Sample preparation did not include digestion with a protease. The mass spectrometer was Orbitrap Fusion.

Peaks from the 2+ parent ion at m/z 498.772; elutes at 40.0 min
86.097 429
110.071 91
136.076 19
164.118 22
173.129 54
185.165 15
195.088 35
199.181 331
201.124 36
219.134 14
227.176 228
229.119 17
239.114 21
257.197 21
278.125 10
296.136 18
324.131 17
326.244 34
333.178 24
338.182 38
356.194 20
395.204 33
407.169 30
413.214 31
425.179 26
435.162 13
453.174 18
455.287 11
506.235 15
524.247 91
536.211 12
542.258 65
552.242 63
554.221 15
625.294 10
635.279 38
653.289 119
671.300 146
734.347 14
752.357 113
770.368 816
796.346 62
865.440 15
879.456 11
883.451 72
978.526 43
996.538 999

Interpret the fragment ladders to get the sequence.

At charge 2+, a precursor m/z of 498.772 gives a neutral mass of 995.529 Da.

The y-ion series, read from the C-terminus, with a start of 19.018 (water plus a proton):
y2 219.134: +200.116 = a gap that could be L/I + S, or T + V
y3 356.194: +137.060 = H
y4 413.214: +57.020 = G
y5 542.258: +129.044 = E
y6 671.300: +129.042 = E
y7 770.368: +99.068 = V
y8 883.451: +113.083 = L/I
Last y ion to MH+: 113.09 = L/I

b ladder, read from the N-terminal end, beginning with a proton (1.007):
b2 227.176: +226.169 = possibly L/I + L/I
b3 326.244: +99.068 = V
b4 455.287: +129.043 = E
b? 879.456: +424.169 = a gap (residues unknown)
What is left from the last b ion to MH+ less water: 99.07 = V

Between the cleavages of b 879.456 and y 219.134, by the precursor mass: 101.05 = T

The peptide IIVEEGHTV is the match, with a theoretical mass of 995.529 Da. Note that the steps do not separate L from I.

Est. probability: 99%
Labelled peaks: {"86.097": "immonium L/I", "110.071": "immonium H", "195.088": "internal GH", "199.181": "a2", "201.124": "y2-H2O", "219.134": "y2", "227.176": "b2", "229.119": "internal VE", "239.114": "internal HT", "278.125": "internal GHT-H2O", "296.136": "internal GHT", "324.131": "internal EGH", "326.244": "b3", "338.182": "y3-H2O", "356.194": "y3", "395.204": "y4-H2O", "413.214": "y4", "425.179": "internal EGHT", "453.174": "internal EEGH", "455.287": "b4", "524.247": "y5-H2O", "542.258": "y5", "653.289": "y6-H2O", "671.300": "y6", "752.357": "y7-H2O", "770.368": "y7", "865.440": "y8-H2O", "879.456": "b8", "883.451": "y8", "996.538": "precursor"}